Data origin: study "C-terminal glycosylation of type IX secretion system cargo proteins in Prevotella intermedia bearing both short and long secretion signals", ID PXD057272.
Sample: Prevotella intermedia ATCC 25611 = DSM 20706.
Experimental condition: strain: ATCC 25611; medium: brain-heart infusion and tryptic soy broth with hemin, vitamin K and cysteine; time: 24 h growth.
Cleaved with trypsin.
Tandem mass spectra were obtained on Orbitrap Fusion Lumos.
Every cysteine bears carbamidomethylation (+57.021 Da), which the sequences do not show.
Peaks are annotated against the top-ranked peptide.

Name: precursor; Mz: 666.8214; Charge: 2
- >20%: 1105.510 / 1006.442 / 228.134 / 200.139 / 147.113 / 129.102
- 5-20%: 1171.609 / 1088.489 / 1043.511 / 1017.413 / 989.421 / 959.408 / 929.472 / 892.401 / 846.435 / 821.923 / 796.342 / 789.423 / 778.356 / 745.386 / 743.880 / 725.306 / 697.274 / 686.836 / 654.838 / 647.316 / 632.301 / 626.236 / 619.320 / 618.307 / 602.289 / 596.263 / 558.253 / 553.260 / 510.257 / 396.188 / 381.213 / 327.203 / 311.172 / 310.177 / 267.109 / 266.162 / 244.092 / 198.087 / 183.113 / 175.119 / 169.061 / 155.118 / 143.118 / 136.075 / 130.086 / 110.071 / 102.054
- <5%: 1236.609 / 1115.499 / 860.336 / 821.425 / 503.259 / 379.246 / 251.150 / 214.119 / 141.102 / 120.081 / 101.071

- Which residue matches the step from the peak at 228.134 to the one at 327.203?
  The residue matching the gap of 99.069 is valine (V), residue mass 99.068.

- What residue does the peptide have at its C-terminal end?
  Lysine (K)

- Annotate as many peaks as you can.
  y1 (147.11) | y2 (310.18) | y3 (381.21) | y4 (510.26) | y5 (647.32) | y6 (778.36) | y7 (892.40) | y8 (1006.44) | y9 (1105.51) | y9^2+ (553.26) | b2 (228.13) | b3 (327.20) | y1-H2O (129.10) | y1-NH3 (130.09) | y8-NH3 (989.42) | y9-NH3 (1088.49) | a2 (200.14) | int(VN) (214.12) | int(HE) (267.11) | immonium E (102.05) | immonium H (110.07) | immonium Y (136.08)

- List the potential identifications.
  NIVNNMHEAYK (prob. 99%)